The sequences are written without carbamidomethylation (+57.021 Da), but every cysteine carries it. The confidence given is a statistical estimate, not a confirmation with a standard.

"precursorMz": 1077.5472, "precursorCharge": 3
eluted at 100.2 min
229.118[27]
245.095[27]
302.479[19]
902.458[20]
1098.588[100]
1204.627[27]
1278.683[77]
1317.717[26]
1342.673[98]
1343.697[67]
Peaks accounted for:
902.46  y8
1098.59  y10 +PV
1342.67  y12 +PM(+15.99)
229.12  b2 +VE
1278.68  y12-CH4SO
245.10  PM(+15.99) internal
Best candidate: VEVGETQAAADITIVVEYPM(+15.99)PVQEVASNVR (0.60); or something else (0.40)

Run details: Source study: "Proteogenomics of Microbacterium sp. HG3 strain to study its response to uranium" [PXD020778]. The material is from Microbacterium sp. Protein cleavage by trypsin. Acquisition instrument: Q Exactive HF.